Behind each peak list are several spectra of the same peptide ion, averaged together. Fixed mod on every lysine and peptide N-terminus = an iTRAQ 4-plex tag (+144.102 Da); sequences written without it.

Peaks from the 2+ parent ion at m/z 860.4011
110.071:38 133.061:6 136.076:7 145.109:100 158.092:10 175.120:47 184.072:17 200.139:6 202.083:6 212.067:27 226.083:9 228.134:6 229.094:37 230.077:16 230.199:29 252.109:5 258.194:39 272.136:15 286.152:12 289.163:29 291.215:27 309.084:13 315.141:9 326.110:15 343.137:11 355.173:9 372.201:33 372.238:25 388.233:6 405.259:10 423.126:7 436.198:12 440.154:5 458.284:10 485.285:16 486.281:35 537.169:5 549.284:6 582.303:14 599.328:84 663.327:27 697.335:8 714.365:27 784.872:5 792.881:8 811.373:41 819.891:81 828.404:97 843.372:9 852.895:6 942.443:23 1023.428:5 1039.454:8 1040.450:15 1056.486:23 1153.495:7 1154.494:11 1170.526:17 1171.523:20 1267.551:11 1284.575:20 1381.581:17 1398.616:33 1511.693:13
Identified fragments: 145.109 cleaved tag, 828.404 b6, 599.328 y5-64, 175.120 y1, 811.373 b6-17, 258.194 b1, 229.094 NN internal, 486.281 b3, 372.201 y3-64, 1398.616 y12-64, 230.199 a1, 289.163 y2, 714.365 b5, 663.327 y5, 372.238 b2, 942.443 b7, 1056.486 y9-64, 1284.575 y11-64, 1171.523 b9, 1170.526 y10-64, 485.285 y4-64, 230.077 ND internal, 272.136 y2-17, 1040.450 b8-17, 436.198 y3, 343.137 NNN internal, 1154.494 b9-17, 458.284 a3, 158.092 y1-17, 697.335 b5-17, 202.083 ND-28 internal, 228.134 NI internal, 549.284 y4, 200.139 NI-28 internal
Leading candidate: INNNNNNDNIM[Oxidation]NR 99%
Modifications: oxidation on M11 | Calculated mass: 1718.7876 Da | Share of listed intensity explained: 69%

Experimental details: The sample was sourced from Plasmodium falciparum. Dissociation method: HCD.